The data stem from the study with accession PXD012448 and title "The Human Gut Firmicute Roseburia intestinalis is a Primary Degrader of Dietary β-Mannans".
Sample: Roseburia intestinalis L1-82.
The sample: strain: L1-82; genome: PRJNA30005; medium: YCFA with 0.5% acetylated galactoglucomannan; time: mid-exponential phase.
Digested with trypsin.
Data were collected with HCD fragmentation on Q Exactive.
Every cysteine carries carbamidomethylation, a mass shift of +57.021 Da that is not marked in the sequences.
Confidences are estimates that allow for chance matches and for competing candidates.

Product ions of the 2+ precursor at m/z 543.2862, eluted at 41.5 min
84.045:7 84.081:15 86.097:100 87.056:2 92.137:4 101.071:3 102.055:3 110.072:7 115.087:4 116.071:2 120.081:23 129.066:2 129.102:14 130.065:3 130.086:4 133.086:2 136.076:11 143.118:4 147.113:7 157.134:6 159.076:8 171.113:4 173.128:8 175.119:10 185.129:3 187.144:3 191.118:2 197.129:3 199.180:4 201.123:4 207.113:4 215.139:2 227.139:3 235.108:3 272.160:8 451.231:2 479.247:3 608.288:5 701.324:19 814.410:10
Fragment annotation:
* 84.045 = immonium E-H2O
* 86.097 = immonium L/I
* 102.055 = immonium E
* 120.081 = immonium F
* 136.076 = immonium Y
* 143.118 = int. GL-CO
* 159.076 = b2+
* 171.113 = int. GL
* 173.128 = int. LS-CO
* 175.119 = y1+
* 201.123 = int. LS
* 272.160 = b3+
* 451.231 = y3+
* 701.324 = y5+
* 814.410 = y6+
Proposed sequence: TGLLSYFER, 0.99
Mods: none | Monoisotopic mass: 1084.5553 Da | Mass error: +2.3 ppm | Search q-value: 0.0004 | Protein match: HAD hydrolase, family IA, variant 3 (RIL182_03616, C7GD12) | Position in protein: 157-165 | Organism: Roseburia intestinalis | Precursor neutral mass: 1084.558 Da